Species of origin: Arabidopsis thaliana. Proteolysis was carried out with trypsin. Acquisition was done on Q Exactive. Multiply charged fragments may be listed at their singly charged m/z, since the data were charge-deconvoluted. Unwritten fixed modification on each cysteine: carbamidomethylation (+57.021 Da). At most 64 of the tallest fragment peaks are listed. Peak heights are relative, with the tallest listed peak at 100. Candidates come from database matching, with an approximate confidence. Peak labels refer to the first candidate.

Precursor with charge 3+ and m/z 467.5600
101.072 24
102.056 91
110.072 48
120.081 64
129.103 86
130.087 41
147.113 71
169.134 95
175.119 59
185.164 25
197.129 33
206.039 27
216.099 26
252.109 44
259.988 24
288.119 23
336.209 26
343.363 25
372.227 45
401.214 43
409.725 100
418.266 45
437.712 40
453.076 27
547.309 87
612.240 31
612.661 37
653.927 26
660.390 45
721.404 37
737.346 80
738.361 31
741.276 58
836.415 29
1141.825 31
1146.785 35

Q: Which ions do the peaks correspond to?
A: 147.11 y1 +K; 418.27 y4 +SAI; 547.31 y5 +E; 660.39 y6 +I; 252.11 b2 +NH; 612.24 b6; 741.28 b7 +E; 129.10 y1-H2O; 130.09 y1-NH3; 288.12 internal ESA; 102.06 imm(E); 110.07 imm(H)

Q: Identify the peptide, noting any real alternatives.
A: NHSGDTEIESAIK
Estimated confidence: 0.99

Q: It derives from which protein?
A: transaldolase (At1g12230, F4IC59), residues 279 to 291; the same sequence is also encoded elsewhere (other genes: 5).

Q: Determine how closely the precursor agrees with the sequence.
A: m/z (calc) = 467.5599; error = +0.2 ppm.

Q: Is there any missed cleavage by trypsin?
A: No.

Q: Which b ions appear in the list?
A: b2, b6 and b7.